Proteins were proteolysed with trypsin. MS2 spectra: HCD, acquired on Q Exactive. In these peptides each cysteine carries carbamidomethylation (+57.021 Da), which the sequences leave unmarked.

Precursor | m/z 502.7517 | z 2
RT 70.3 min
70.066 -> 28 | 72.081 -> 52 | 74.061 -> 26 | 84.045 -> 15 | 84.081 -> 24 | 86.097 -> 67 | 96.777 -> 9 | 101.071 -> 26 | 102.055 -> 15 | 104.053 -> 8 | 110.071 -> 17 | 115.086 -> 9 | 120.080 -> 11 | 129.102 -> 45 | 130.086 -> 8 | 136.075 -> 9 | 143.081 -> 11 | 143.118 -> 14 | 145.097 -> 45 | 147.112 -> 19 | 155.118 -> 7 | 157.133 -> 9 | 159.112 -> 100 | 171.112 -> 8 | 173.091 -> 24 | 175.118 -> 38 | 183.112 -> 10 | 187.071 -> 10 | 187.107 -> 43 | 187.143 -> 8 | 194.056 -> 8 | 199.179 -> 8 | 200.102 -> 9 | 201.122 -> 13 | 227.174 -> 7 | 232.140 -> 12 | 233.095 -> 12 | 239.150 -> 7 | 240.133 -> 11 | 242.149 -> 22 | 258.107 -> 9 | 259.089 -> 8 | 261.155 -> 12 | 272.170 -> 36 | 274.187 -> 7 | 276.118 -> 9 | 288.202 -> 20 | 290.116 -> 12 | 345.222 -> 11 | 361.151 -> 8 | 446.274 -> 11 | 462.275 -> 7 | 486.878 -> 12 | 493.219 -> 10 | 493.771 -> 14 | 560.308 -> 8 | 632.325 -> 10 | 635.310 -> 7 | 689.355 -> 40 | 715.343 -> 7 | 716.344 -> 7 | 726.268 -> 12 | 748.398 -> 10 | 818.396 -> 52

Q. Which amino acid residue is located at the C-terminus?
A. R, that is, arginine.

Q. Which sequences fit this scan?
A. SVEGGETLGR
Posterior probability: 0.99

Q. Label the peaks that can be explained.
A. 175.12 is y1, 232.14 is y2, 345.22 is y3, 446.27 is y4, 689.36 is y7, 818.40 is y8, 187.11 is b2, 159.11 is a2, 72.08 is V immonium, 74.06 is T immonium, 84.05 is E-H2O immonium, 86.10 is L/I immonium, 102.06 is E immonium

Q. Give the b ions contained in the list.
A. b2.